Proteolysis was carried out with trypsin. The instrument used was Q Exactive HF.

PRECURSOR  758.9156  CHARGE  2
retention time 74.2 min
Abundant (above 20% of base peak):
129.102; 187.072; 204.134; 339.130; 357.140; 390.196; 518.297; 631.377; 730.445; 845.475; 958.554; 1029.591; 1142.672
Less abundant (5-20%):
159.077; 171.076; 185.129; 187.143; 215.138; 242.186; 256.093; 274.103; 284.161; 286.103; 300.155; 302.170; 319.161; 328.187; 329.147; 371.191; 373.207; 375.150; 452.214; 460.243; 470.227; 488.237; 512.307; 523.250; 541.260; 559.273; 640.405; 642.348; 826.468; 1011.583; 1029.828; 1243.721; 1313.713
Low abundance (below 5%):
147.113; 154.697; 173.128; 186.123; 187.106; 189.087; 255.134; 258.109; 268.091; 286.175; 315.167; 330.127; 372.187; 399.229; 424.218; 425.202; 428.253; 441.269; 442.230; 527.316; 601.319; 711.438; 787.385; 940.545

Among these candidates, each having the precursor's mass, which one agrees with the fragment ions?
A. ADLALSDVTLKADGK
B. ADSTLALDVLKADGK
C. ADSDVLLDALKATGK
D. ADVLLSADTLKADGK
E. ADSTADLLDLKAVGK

Result: B, ADSTLALDVLKADGK.

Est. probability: 99%
Interpreted peaks: 1029.591 (y10+), 958.554 (y9+), 845.475 (y8+), 357.140 (b4-H2O+), 204.134 (y2+), 187.072 (b2+), 1142.672 (y11+), 730.445 (y7+), 631.377 (y6+), 518.297 (y5+), 129.102 (y1-H2O+), 390.196 (y4+), 300.155 (internal ALD), 488.237 (b5+), 470.227 (b5-H2O+), 284.161 (internal STL-H2O), 375.150 (b4+), 256.093 (b3-H2O+), 328.187 (internal LDV), 1011.583 (y10-H2O+), 460.243 (a5+), 319.161 (y3+), 171.076 (internal ST-H2O), 541.260 (b6-H2O+), 159.077 (a2+), 187.143 (internal TL-CO), 1243.721 (y12+), 185.129 (internal LA), 242.186 (internal LK), 302.170 (internal STL), 215.138 (internal TL), 559.273 (b6+), 373.207 (internal STLA), 1313.713 (b13+), 274.103 (b3+), 186.123 (y2-H2O+), 940.545 (y9-H2O+), 441.269 (internal LDVL), 787.385 (b8+), 147.113 (y1+), 372.187 (y4-H2O+), 315.167 (internal KAD), 428.253 (internal LKAD), 189.087 (internal ST), 286.175 (internal TLA), 187.106 (y2-NH3+)